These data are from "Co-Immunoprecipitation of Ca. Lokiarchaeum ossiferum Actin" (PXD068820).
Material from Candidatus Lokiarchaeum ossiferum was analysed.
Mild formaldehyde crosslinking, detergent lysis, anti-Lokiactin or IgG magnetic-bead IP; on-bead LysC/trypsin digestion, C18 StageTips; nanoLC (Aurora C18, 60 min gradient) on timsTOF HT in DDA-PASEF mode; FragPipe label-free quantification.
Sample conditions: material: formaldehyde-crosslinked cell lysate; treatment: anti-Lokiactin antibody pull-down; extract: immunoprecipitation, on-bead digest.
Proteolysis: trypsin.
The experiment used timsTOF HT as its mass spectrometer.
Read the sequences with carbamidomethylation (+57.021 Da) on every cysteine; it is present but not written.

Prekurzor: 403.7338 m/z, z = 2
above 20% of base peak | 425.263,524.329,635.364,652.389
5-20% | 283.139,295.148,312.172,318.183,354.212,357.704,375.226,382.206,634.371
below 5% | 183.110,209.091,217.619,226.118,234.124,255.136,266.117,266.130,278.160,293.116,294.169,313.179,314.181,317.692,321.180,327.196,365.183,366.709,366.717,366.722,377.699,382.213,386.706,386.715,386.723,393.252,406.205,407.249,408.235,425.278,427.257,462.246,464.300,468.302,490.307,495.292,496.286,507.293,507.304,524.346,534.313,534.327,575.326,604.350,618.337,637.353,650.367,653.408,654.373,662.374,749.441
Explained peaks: 312.17 -> y_2, 425.26 -> y_3, 524.33 -> y_4, 652.39 -> y_5, 749.44 -> y_6, 375.23 -> y_6++, 283.14 -> b_3, 382.21 -> b_4, 495.29 -> b_5, 294.17 -> y_2-H2O, 295.15 -> y_2-NH3, 407.25 -> y_3-H2O, 408.24 -> y_3-NH3, 507.30 -> y_4-NH3, 635.36 -> y_5-NH3, 318.18 -> y_5-NH3++, 366.71 -> y_6-NH3++, 266.12 -> b_3-NH3, 365.18 -> b_4-NH3, 354.21 -> a_4, 226.12 -> PQ internal, 575.33 -> PQVIH internal
Suggested sequence: GPQVIHR
Match confidence: 99%
Runners-up: nothing close
PTMs: none | Share of listed intensity explained: 79% | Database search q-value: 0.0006 | Source protein: Actin, cytoplasmic 2 (NEF87_003313, A0ABY6HUK8) | Location: 369-375 | Peptide ends: one end was not made by the enzyme